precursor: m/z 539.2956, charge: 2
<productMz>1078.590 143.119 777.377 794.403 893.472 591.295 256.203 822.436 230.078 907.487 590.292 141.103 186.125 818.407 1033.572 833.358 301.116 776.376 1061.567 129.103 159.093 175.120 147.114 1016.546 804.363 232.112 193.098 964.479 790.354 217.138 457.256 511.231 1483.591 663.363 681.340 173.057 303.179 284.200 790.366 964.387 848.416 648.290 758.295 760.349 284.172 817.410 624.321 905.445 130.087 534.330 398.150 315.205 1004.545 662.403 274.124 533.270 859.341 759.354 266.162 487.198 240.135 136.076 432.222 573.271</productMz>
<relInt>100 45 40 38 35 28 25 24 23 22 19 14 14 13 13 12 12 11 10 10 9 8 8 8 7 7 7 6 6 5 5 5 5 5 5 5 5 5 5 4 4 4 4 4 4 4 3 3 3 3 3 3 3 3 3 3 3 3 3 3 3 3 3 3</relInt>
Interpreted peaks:
147.11 y1
284.17 y2
663.36 y5
794.40 y6
907.49 y7
284.20 b2
681.34 b5
129.10 y1-H2O
130.09 y1-NH3
266.16 y2-H2O
776.38 y6-H2O
777.38 y6-NH3
143.12 a1
256.20 a2
398.15 internal MEH
Hits:
#1 (+57.02)-ILMEHIHK: 85%
Modified residues: carbamidomethylation on the N-terminus
Calculated monoisotopic mass: 1076.5801 Da
Intensity explained: 32%
Bond coverage: 6 of 7
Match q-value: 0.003
Taxon: Homo sapiens

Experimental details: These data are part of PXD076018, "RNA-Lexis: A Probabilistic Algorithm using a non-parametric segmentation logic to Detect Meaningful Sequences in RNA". Sample origin: Homo sapiens. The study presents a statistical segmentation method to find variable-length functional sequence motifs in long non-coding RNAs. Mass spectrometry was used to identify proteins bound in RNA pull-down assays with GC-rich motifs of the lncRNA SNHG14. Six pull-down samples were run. The digest was prepared with trypsin. Data were collected on Orbitrap Exploris 480. Charge deconvolution was applied to those fragments whose charge was readable.